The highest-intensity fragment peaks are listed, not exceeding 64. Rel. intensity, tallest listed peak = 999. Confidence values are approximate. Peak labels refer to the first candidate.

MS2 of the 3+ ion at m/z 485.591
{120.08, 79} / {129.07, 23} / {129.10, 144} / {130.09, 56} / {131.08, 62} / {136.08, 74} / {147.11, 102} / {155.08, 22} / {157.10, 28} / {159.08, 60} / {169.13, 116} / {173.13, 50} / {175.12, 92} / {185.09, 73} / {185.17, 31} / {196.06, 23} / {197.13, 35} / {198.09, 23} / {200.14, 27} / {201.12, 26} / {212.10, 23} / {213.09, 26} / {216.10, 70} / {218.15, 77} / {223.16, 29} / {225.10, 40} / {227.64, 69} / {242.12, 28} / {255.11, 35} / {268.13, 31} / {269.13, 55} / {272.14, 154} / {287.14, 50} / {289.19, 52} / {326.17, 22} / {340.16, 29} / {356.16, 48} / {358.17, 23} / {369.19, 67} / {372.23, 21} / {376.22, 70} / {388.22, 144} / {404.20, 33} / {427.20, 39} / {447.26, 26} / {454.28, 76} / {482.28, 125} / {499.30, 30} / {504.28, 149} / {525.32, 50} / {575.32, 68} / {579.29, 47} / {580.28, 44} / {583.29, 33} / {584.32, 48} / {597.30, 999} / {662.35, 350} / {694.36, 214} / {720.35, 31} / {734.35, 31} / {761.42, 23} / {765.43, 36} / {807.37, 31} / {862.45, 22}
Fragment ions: 147.11 y1, 218.15 y2, 289.19 y3, 376.22 y4, 447.26 y5, 504.28 y6, 575.32 y7, 662.35 y8, 761.42 y9, 272.14 b2, 369.19 b3, 482.28 b4, 597.30 b5, 694.36 b6, 129.10 y1-H2O, 130.09 y1-NH3, 200.14 y2-H2O, 201.12 y2-NH3, 255.11 b2-NH3, 579.29 b5-H2O, 580.28 b5-NH3, 862.45 b8-H2O, 454.28 a4, 129.07 int. AG, 131.08 int. SA-CO, 159.08 int. SA, 169.13 int. PV-CO, 185.09 int. DP-CO, 197.13 int. PV, 198.09 int. SAG-H2O, 213.09 int. DP, 216.10 int. SAG, 287.14 int. SAGA, 326.17 int. DPI
Call: RDPIDPVSAGASAAK
Match probability: 0.99
Competing matches: n/a
Calculated mass: 1453.7525 Da
Share of listed intensity explained: 73%
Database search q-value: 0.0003
Species: Homo sapiens
Observed mass: 1453.751 Da
Stretches of unproven order: R1-D2

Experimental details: Sample species: Homo sapiens. Recorded for this sample: strain: Jurkat clone E6-1; material: cells; medium: RPMI-1640 with 10% FBS. Digestion: trypsin. Instrument: Q Exactive. Multiply charged fragments may be listed at their singly charged m/z, since the data were charge-deconvoluted.